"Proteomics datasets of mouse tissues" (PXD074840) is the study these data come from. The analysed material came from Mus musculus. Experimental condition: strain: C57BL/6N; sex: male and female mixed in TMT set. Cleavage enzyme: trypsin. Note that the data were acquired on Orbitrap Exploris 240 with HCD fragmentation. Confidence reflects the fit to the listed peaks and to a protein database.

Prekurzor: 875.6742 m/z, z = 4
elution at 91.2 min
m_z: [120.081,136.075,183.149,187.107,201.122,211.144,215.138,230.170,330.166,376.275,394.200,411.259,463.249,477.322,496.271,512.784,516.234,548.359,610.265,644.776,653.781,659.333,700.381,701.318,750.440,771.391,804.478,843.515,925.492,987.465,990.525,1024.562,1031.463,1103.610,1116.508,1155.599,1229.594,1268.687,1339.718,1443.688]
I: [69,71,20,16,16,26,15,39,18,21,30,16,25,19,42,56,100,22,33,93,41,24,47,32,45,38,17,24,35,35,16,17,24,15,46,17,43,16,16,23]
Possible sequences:
* [+229.1629]-EHYQEDMGSLFYLTLDVLETDC[+57.0215]HVLSR (confidence 0.90)
Mods: a TMT 6/10/11-plex tag on the N-terminus and carbamidomethylation on C22; Formula: C151[13C]4H236N37[15N]O50S2; Calculated monoisotopic mass: 3498.6638 Da; Precursor mass error: +1.1 ppm; Intensity explained: 63%; Bonds covered: 11 of 26; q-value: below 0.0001; Protein match: Fetuin-B (Fetub, Q9QXC1); Position in protein: 75-101; Precursor neutral mass: 3498.668 Da; Residues whose order the peaks leave open: E1-H2, E5-D6, M7-G8, L10-L15, D16-V17, T20-D21, C22-R27
Fragment ions:
immonium F	120.081
immonium Y	136.075
internal SL	201.122
internal LT	215.138
tag ion	230.170
internal TLD	330.166
b4++	394.200
b2	496.271
b6++	516.234
b8++	610.265
b9-H2O++	644.776
b9++	653.781
b3	659.333
b10-H2O++	701.318
y6	771.391
y8	987.465
b6	1031.463
y9	1116.508
y10	1229.594
y12	1443.688